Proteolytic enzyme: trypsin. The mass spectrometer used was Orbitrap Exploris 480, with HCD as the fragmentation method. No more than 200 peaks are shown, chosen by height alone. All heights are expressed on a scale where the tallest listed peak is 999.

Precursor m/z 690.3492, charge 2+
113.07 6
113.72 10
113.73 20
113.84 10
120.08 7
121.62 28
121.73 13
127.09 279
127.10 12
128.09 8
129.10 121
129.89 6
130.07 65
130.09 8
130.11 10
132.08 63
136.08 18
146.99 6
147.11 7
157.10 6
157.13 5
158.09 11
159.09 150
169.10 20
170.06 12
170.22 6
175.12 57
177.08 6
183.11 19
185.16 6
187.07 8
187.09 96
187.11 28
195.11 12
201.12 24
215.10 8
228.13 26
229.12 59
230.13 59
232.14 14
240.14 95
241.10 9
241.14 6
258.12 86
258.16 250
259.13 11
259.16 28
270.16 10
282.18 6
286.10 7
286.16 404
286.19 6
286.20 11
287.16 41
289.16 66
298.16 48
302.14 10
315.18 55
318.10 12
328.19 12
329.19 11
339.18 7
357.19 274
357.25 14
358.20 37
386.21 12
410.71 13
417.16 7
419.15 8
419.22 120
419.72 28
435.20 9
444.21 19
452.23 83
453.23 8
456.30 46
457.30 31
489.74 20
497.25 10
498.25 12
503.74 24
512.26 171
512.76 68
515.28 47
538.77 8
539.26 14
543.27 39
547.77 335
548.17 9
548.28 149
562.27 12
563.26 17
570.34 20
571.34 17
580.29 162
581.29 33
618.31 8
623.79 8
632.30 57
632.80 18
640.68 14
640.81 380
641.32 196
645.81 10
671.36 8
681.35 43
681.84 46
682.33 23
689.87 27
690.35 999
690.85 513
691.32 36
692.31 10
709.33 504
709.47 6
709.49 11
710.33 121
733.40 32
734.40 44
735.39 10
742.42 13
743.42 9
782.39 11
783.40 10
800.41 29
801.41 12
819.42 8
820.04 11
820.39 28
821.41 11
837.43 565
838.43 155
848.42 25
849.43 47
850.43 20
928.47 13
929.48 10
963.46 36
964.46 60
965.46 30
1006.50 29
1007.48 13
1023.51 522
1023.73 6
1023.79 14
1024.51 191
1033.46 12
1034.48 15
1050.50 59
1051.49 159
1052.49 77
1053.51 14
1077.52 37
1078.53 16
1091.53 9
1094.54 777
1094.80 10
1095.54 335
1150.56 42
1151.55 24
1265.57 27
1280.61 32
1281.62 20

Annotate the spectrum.
136.08 is immonium Y | 158.09 is y1-17 | 159.09 is immonium W | 175.12 is y1 | 230.13 is internal WA-28 | 232.14 is y2 | 258.12 is internal WA | 258.16 is a2 | 259.13 is internal WA isotope | 259.16 is a2 isotope | 286.16 is b2 | 287.16 is b2 isotope | 289.16 is y3 | 315.18 is internal WK | 339.18 is b3-18 | 357.19 is b3 | 358.20 is b3 isotope | 410.71 is y7-17^2+ | 419.22 is y7^2+ | 419.72 is y7^2+ isotope | 435.20 is y4-17 | 444.21 is internal WAW | 452.23 is y4 | 453.23 is y4 isotope | 503.74 is y8-17^2+ | 512.26 is y8^2+ | 512.76 is y8^2+ isotope | 515.28 is a4 | 538.77 is y9-18^2+ | 539.26 is y9-17^2+ | 543.27 is b4 | 547.77 is y9^2+ | 548.28 is y9^2+ isotope | 563.26 is y5-17 | 580.29 is y5 | 581.29 is y5 isotope | 632.30 is y10-17^2+ | 632.80 is y10-17^2+ isotope | 640.81 is y10^2+ | 641.32 is y10^2+ isotope | 681.35 is precursor-18^2+ | 681.84 is precursor-17^2+ | 690.35 is precursor^2+ | 690.85 is precursor^2+ isotope | 692.31 is y6-17 | 709.33 is y6 | 710.33 is y6 isotope | 800.41 is b6 | 801.41 is b6 isotope | 819.42 is y7-18 | 837.43 is y7 | 838.43 is y7 isotope | 928.47 is b7 | 929.48 is b7 isotope | 1023.51 is y8 | 1024.51 is y8 isotope | 1077.52 is y9-17 | 1078.53 is y9-17 isotope | 1094.54 is y9 | 1095.54 is y9 isotope | 1280.61 is y10 | 1281.62 is y10 isotope

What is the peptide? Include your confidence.
VWAWKEQYGGR (high)
Apparently also in the isolation window: LDVSDDYNPAIR/2 at m/z 689.34, with 229.12 is b2 | 328.19 is b3 | 456.30 is y4 | 570.34 is y5 | 733.40 is y6 | 963.46 is y8